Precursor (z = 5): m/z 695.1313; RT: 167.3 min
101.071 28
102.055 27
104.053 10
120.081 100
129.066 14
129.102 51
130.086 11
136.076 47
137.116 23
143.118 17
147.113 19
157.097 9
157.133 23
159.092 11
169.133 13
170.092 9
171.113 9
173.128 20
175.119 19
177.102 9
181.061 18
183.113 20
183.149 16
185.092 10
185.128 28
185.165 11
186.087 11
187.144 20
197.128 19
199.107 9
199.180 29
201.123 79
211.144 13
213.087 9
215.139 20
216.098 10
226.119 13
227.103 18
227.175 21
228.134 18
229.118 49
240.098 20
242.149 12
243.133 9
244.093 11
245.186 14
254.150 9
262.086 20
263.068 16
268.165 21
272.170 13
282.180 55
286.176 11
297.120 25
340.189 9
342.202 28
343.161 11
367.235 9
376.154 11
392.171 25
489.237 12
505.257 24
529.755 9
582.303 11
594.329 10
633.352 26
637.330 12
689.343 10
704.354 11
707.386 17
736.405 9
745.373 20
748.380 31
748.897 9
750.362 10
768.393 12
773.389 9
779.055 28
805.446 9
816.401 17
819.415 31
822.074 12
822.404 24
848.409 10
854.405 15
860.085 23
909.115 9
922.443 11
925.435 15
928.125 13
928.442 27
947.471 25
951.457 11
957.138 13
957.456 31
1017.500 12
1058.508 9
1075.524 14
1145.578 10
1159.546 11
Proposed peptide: IDINMSGFNETDDLKRAESM[Oxidation]LQQADKLGC[Carbamidomethyl]R
Reliability: 55%
Other possibilities: IDINM[Oxidation]SGFNETDDLKRAESMLQQADKLGC[Carbamidomethyl]R - 35%
The fragments leave the site open.
Protein's organism: Homo sapiens
Peak assignments (first sequence): 101.071 (Imm-Q) | 102.055 (Imm-E) | 104.053 (Imm-M) | 120.081 (Imm-F) | 175.119 (y_1) | 201.123 (a_2) | 229.118 (b_2) | 342.202 (b_3) | 343.161 (int. DIN) | 392.171 (y_3) | 505.257 (y_4) | 529.755 (y_9-NH3++) | 633.352 (y_5) | 748.380 (y_6) | 819.415 (y_7) | 925.435 (b_16++) | 947.471 (y_8) | 1058.508 (y_9-NH3) | 1075.524 (y_9)

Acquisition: Species sampled: Homo sapiens. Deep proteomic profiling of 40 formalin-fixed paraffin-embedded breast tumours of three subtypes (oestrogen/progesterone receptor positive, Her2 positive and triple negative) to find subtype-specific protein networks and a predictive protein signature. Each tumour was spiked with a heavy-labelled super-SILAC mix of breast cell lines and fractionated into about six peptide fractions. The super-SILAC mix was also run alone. Proteolytic enzyme: trypsin. The experiment used HCD for fragmentation.